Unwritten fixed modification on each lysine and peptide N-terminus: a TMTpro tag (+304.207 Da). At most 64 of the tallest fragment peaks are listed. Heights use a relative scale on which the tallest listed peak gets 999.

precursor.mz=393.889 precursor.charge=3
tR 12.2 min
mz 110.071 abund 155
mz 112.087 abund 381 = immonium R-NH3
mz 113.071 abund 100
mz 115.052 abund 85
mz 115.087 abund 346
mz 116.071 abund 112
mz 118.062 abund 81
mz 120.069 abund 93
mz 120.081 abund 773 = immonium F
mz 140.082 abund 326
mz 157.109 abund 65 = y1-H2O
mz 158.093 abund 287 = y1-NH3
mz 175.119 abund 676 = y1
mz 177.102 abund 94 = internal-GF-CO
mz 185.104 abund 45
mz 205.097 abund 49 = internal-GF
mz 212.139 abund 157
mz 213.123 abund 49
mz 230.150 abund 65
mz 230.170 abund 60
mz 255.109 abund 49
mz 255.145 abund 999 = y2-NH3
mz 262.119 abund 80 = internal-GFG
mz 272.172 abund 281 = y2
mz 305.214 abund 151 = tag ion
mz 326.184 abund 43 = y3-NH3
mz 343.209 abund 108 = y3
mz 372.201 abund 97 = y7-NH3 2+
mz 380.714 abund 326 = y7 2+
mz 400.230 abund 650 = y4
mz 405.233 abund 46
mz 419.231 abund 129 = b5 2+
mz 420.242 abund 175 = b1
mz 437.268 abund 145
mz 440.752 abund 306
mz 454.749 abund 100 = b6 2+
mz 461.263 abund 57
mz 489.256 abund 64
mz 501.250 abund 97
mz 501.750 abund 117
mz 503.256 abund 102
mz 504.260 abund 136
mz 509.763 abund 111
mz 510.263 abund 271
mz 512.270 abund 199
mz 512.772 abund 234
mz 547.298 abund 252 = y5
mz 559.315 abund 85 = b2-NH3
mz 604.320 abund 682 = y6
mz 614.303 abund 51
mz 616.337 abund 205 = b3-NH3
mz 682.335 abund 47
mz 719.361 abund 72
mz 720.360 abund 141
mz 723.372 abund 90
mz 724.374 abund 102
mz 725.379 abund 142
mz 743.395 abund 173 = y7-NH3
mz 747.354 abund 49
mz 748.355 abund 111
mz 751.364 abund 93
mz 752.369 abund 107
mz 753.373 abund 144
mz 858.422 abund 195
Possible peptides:
1. DRGFGAPR | very strong, 99%
Modified residues: only the fixed ones; Formula: C45[13C]7H83N15[15N]2O14; Monoisotopic mass: 1178.6481 Da; Backbone bonds with an ion: 7 of 7; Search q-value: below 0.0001; Organism: Homo sapiens; Neutral mass: 1178.645 Da; Residues the ladder does not order: none

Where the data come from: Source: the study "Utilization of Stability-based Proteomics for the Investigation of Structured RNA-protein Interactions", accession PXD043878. Species sampled: Homo sapiens. Peptides were generated by digestion with trypsin. Acquisition: HCD on Orbitrap Exploris 480.